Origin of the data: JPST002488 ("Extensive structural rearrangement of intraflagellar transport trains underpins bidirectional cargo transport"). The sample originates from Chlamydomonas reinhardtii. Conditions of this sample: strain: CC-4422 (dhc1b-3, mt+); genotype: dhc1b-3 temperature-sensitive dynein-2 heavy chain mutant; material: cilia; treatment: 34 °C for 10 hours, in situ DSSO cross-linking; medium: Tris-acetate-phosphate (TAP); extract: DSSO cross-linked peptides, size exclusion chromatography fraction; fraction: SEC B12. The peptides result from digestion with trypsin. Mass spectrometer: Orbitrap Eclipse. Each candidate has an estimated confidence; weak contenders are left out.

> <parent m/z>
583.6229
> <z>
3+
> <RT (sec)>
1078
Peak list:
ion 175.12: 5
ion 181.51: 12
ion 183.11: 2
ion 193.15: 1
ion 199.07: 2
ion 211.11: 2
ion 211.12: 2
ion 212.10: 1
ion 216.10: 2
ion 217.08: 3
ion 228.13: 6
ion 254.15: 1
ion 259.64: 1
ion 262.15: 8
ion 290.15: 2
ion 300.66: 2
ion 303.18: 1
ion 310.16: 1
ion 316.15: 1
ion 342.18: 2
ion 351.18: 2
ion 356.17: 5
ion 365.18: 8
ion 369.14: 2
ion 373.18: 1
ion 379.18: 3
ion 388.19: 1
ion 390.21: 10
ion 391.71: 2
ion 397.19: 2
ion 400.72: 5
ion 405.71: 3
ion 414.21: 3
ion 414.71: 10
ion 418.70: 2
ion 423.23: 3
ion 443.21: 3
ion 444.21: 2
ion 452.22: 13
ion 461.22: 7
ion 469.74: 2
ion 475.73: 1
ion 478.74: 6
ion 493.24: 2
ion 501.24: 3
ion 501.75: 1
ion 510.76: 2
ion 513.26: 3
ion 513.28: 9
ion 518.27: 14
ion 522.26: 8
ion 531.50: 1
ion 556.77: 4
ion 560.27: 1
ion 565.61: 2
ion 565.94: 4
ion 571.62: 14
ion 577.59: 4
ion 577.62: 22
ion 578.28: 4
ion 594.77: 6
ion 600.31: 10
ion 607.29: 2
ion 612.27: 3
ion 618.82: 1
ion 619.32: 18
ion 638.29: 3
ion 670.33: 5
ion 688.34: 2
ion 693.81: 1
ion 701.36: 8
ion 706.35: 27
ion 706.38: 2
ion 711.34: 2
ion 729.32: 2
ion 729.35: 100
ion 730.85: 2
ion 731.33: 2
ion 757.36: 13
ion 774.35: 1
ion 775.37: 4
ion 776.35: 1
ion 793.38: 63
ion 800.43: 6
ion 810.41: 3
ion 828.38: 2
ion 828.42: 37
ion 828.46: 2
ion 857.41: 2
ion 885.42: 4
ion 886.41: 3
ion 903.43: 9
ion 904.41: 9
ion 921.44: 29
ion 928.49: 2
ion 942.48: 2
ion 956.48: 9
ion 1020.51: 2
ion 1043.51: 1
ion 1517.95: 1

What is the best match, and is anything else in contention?
ARGEVSEVQSSTQQSR [0.99]

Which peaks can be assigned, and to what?
  175.12 y1
  199.07 internal-SE-H2O
  211.12 b2-NH3
  216.10 internal-QS
  217.08 internal-SE
  228.13 internal-VQ
  259.64 y4²⁺
  262.15 y2
  300.66 b6²⁺
  310.16 y5²⁺
  316.15 internal-EVS
  356.17 b7-H2O²⁺
  365.18 b7²⁺
  373.18 y3-NH3
  388.19 y7-H2O²⁺
  390.21 y3
  397.19 y7²⁺
  405.71 b8-H2O²⁺
  414.21 b4
  414.71 b8²⁺
  444.21 internal-SEVQ
  452.22 y8-H2O²⁺
  461.22 y8²⁺
  469.74 b9-H2O²⁺
  478.74 b9²⁺
  501.24 y4-NH3
  501.75 y9-H2O²⁺
  510.76 y9²⁺
  513.26 b10-H2O²⁺
  513.28 b5
  518.27 y4
  522.26 b10²⁺
  556.77 b11-H2O²⁺
  577.62 precursor-H2O³⁺
  600.31 b6
  607.29 b12-H2O²⁺
  619.32 y5
  688.34 y6-H2O
  701.36 a7
  706.35 y6
  711.34 b7-H2O
  729.35 b7
  775.37 y7-H2O
  776.35 y7-NH3
  793.38 y7
  800.43 a8
  810.41 b8-H2O
  828.42 b8
  903.43 y8-H2O
  904.41 y8-NH3
  921.44 y8
  928.49 a9
  956.48 b9
  1020.51 y9
  1043.51 b10

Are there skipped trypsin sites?
1 left uncut: after R2.

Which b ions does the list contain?
b4, b5, b6, b7, b8, b9 and b10.

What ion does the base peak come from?
The peak at m/z 729.35 is the ion b7, which here means the first 7 residues (ARGEVSE), charge 1+.

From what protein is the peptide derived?
Dynein regulatory complex protein 10 (DRC10, A8J0N6), residues 173 to 188.